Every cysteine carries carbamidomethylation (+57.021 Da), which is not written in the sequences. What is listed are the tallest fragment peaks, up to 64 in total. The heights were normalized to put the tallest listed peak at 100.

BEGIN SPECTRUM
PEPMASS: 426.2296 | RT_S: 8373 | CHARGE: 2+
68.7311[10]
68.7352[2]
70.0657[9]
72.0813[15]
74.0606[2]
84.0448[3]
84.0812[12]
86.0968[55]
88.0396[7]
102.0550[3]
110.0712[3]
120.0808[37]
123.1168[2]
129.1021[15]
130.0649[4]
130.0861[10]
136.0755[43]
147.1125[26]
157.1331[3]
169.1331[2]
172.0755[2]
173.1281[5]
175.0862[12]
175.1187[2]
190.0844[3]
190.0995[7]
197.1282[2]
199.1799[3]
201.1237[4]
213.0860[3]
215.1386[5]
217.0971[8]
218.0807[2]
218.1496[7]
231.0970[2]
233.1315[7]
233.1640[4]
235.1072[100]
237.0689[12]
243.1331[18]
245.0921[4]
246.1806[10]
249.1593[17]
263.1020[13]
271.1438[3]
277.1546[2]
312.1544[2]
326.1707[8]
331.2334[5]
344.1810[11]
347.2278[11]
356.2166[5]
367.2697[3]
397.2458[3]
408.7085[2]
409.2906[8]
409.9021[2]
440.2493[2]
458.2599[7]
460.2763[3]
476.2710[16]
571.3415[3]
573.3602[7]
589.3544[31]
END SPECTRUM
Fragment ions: y1 +K 147.1125 | y2 +V 246.1806 | y3 +T 347.2278 | y4 +E 476.2710 | y5 +L 589.3544 | b2 +DF 263.1020 | y1-H2O 129.1021 | y1-NH3 130.0861 | y4-H2O 458.2599 | y5-H2O 571.3415 | b2-H2O 245.0921 | a1 88.0396 | a2 235.1072 | internal TV-CO 173.1281 | internal TV 201.1237 | internal ET-H2O 213.0860 | internal LE-CO 215.1386 | internal ET 231.0970 | internal LE 243.1331 | internal LET-H2O 326.1707 | internal LET 344.1810 | Imm-V 72.0813 | Imm-T 74.0606 | Imm-E-H2O 84.0448 | Imm-K-NH3 84.0812 | Imm-L/I 86.0968 | Imm-E 102.0550 | Imm-F 120.0808
Leading candidate: DFLETVK (confidence 99%)
PTMs: none; Calculated monoisotopic mass: 850.4436 Da; Intensity explained: 67%; Backbone bonds with an ion: 5 of 6; Organism: Danio rerio; Precursor neutral mass: 850.445 Da; Order taken from the database: D1-F2

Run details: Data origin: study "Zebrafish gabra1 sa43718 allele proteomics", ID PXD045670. The analysed material came from Danio rerio. Sample conditions: material: whole brain homogenate. Digestion protease: trypsin. Acquired on Q Exactive.